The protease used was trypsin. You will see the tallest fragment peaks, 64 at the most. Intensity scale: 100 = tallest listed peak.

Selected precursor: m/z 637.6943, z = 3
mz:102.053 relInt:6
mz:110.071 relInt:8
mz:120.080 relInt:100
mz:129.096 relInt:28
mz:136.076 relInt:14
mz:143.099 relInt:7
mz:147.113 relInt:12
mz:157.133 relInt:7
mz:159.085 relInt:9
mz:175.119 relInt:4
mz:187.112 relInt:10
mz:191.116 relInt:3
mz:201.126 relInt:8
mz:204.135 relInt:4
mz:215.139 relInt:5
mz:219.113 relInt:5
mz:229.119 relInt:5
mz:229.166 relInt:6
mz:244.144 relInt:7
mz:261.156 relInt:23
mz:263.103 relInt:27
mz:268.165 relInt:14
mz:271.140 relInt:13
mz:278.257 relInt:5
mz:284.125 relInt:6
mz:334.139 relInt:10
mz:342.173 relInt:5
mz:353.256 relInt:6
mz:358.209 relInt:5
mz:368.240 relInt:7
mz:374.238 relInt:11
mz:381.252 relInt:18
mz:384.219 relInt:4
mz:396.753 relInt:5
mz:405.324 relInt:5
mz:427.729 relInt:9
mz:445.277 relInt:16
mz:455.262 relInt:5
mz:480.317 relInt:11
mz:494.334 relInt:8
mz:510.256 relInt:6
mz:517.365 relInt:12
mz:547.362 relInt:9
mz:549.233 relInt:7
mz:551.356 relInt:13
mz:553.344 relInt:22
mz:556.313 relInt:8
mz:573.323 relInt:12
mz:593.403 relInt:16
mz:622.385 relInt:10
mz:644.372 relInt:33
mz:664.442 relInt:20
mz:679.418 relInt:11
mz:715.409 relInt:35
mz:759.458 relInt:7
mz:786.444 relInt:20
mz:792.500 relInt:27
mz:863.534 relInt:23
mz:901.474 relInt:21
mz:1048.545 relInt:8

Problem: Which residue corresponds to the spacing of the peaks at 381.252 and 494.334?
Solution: A gap of 113.082 fits leucine or isoleucine (L/I), residue mass 113.084.

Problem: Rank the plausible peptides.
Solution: LPAVLVAAGAFDAAAQALNK
Confidence in the match: 99%

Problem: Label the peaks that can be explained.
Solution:
immonium F: 120.080
y1+: 147.113
internal-AF-CO: 191.116
internal-AF: 219.113
y2+: 261.156
internal-FD: 263.103
internal-PAV: 268.165
internal-AAQ: 271.140
internal-AFD: 334.139
a4+: 353.256
y7++: 358.209
y3+: 374.238
b4+: 381.252
y4+: 445.277
internal-PAVLV: 480.317
b5+: 494.334
internal-PAVLVA: 551.356
y5-NH3+: 556.313
b6+: 593.403
y6+: 644.372
b7+: 664.442
y7+: 715.409
y8+: 786.444
b9+: 792.500
b10+: 863.534
y9+: 901.474
y10+: 1048.545

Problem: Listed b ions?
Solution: b4, b5, b6, b7, b9 and b10.